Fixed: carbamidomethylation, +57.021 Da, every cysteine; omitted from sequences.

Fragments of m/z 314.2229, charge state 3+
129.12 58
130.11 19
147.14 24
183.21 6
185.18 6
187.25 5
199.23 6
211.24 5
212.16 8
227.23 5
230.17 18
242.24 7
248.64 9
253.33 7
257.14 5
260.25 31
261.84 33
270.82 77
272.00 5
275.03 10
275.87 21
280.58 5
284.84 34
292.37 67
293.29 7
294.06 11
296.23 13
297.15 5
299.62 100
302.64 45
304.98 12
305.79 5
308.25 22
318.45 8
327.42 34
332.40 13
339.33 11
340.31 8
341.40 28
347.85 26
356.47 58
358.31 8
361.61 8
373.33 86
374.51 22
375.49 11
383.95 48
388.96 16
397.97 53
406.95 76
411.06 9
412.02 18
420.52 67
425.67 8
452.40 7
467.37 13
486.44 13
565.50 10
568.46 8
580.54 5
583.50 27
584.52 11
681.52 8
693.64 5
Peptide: TKKPILLK (prob. 0.99)
Elemental formula: C45H85N11O10
Calculated mass: 939.6481 Da
Mass error: -1.3 ppm
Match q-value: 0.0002
Protein's organism: Staphylococcus aureus
Order not fixed by the main ion series: none
Interpreted peaks:
- y1-H2O, 129.12
- y1, 147.14
- y3++, 187.25
- b2-H2O, 212.16
- b2, 230.17
- y2-H2O, 242.24
- y2, 260.25
- b5-H2O++, 275.87
- b5++, 284.84
- y5++, 292.37
- p-H2O+++, 308.25
- b6-H2O++, 332.40
- b6++, 341.40
- y6++, 356.47
- b3, 358.31
- y3, 373.33
- y3 iso1, 374.51
- b7-H2O++, 388.96
- b7++, 397.97
- y7++, 420.52
- y4, 486.44
- b5, 568.46
- y5, 583.50
- y5 iso1, 584.52
- b6, 681.52

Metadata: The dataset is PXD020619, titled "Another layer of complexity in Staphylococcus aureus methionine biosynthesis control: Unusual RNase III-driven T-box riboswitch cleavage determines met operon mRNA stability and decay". Sample source (organism): Staphylococcus aureus subsp. aureus str. Newman. Proteolysis was carried out with trypsin. Which fragmentation method? CID. Fragment masses are of low resolution, good to about 0.5 m/z.